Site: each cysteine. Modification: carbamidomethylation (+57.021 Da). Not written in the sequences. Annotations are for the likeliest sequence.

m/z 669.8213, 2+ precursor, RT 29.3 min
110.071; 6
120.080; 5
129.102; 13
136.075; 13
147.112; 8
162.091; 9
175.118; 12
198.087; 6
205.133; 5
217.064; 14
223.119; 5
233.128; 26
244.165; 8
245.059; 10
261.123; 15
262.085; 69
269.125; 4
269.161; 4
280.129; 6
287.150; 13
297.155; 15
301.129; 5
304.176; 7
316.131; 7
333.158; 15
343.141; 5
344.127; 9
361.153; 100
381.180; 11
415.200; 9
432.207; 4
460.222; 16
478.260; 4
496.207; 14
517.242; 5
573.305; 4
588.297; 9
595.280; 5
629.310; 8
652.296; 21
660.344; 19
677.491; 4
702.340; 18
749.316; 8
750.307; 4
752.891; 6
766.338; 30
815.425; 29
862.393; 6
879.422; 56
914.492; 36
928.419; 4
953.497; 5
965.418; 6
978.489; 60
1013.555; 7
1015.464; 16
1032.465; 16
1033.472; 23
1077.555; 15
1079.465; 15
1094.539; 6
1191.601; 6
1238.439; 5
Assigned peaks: 147.112 -> y1, 381.180 -> y3, 496.207 -> y4, 595.280 -> y5, 652.296 -> y6, 766.338 -> y7, 879.422 -> y8, 978.489 -> y9, 1077.555 -> y10, 1191.601 -> y11, 262.085 -> b2, 361.153 -> b3, 460.222 -> b4, 573.305 -> b5, 129.102 -> y1-H2O, 432.207 -> y4-CH4SO, 588.297 -> y6-CH4SO, 702.340 -> y7-CH4SO, 749.316 -> y7-NH3, 815.425 -> y8-CH4SO, 862.393 -> y8-NH3, 914.492 -> y9-CH4SO, 1013.555 -> y10-CH4SO, 198.087 -> b2-CH4SO, 245.059 -> b2-NH3, 297.155 -> b3-CH4SO, 343.141 -> b3-H2O, 344.127 -> b3-NH3, 333.158 -> a3
Suggested sequence: M[Oxidation]NVVLNGVDM[Oxidation]SK (0.99)
PTMs: oxidation on M1 and oxidation on M10
Chemical formula: C54H95N15O20S2
Calculated mass: 1337.6319 Da
Mass error: -2.9 ppm
Explained intensity: 66%
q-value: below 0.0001
Precursor neutral mass: 1337.628 Da

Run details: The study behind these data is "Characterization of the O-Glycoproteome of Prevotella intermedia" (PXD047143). Sampled organism(s): Prevotella intermedia ATCC 25611 = DSM 20706. The proteins underwent trypsin digestion. Recorded on Orbitrap Fusion Lumos.